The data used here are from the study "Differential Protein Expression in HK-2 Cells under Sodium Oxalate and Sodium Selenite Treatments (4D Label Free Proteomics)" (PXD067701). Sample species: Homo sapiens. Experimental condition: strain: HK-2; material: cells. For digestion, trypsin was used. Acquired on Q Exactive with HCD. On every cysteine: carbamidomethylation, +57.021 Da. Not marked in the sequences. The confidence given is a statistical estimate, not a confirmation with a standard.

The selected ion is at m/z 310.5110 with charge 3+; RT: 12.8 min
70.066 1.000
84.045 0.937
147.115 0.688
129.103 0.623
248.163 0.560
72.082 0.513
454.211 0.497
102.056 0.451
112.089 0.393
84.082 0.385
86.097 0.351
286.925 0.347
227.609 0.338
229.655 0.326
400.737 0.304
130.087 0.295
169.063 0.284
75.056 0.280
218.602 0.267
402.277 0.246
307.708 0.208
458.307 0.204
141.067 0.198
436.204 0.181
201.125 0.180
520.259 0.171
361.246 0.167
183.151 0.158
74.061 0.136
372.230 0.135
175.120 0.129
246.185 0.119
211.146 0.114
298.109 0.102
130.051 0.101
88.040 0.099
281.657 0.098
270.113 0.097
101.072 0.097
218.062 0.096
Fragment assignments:
* 70.07 = imm(P)
* 74.06 = y1++
* 84.05 = imm(E-H2O)
* 84.08 = imm(K-NH3)
* 86.10 = imm(L/I)
* 102.06 = a1+
* 112.09 = imm(R-NH3)
* 129.10 = y1-H2O+
* 130.09 = y1-NH3+
* 147.12 = y1+
* 169.06 = b2-H2O+
* 183.15 = internal PL-CO
* 211.15 = internal PL
* 227.61 = b4-H2O++
* 229.66 = y4++
* 248.16 = y2+
* 298.11 = b3-H2O+
* 307.71 = y5++
* 361.25 = y3+
* 372.23 = y6++
* 400.74 = y7++
* 454.21 = b4-H2O+
* 458.31 = y4+
Proposed peptide: EGERPLTK, probability 0.99
Modifications: none
Calculated monoisotopic mass: 928.4978 Da
Matched intensity: 73%
Cleavages seen: 7 of 7
Source protein: Endoplasmic reticulum chaperone BiP (HSPA5, P11021)
Position in protein: 467-474
Neutral mass: 928.511 Da
Order not shown by the fragments: none